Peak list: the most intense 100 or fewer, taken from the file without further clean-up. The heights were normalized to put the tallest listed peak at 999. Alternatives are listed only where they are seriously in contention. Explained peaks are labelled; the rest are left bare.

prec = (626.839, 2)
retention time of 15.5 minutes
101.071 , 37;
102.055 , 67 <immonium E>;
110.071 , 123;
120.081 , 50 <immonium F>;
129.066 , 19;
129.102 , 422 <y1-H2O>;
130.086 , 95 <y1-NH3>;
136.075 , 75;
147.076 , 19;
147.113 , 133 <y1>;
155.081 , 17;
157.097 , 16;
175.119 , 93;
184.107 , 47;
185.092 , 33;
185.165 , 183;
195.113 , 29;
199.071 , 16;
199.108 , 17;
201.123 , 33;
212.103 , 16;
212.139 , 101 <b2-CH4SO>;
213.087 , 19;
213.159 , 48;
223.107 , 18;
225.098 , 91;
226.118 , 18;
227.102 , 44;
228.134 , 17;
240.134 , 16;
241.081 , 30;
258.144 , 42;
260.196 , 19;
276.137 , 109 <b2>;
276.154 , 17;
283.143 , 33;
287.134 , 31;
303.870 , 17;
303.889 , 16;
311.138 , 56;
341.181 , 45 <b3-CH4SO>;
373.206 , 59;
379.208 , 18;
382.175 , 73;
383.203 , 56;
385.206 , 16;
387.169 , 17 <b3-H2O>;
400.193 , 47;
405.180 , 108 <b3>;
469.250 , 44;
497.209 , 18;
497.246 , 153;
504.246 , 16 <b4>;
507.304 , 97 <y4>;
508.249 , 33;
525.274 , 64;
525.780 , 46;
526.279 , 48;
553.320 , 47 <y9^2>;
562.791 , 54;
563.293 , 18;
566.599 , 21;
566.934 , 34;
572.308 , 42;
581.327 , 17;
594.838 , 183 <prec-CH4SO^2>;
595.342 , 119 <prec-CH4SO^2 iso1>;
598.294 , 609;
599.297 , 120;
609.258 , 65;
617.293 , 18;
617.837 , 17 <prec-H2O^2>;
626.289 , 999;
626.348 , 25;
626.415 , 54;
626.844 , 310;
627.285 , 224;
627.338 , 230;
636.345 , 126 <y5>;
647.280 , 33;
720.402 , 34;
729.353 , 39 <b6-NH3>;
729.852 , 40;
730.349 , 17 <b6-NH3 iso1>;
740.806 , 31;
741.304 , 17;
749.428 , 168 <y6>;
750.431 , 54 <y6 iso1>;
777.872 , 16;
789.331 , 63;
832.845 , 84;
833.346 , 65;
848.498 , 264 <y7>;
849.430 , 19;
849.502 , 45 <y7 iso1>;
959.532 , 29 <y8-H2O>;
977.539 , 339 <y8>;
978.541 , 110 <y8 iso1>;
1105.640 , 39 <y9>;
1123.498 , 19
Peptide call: M[Oxidation]KEVLEGFRK, probability 0.99
Mods: oxidation on M1
Share of listed intensity explained: 35%
Bonds covered: 7 of 9
Protein match: Transforming acidic coiled-coil-containing protein 2 (TACC2, O95359)
Location: 2842-2851
Organism: Homo sapiens
Observed mass: 1251.663 Da
Stretches of unproven order: G7-R9

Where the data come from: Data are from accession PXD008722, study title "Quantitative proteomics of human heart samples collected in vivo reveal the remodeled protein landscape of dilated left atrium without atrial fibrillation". Organism(s): Homo sapiens. The proteins underwent trypsin digestion. Note that the data were acquired on Q Exactive with HCD fragmentation.